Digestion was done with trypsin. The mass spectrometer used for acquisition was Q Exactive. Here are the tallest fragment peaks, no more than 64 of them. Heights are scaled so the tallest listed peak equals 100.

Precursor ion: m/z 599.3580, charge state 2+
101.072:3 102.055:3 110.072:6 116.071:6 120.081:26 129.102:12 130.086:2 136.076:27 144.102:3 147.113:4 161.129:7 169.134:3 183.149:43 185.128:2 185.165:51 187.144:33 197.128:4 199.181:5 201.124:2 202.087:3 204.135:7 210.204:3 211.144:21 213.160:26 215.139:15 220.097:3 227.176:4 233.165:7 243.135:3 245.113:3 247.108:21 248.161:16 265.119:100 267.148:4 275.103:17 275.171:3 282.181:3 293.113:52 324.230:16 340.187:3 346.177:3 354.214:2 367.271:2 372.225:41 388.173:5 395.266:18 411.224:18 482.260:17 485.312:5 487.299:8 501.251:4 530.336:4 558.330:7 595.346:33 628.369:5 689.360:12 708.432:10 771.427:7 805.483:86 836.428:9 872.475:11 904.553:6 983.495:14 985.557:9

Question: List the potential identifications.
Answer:
- VILTE(+14.02)E(+14.02)LPAGK (0.90)

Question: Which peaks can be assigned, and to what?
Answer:
129.102  y1-H2O
130.086  y1-NH3
147.113  y1
185.165  a2
204.135  y2
213.160  b2
275.171  y3
354.214  y4-H2O
372.225  y4
485.312  y5
628.369  y6
771.427  y7
872.475  y8
985.557  y9

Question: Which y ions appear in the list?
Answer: y1, y2, y3, y4, y5, y6, y7, y8 and y9.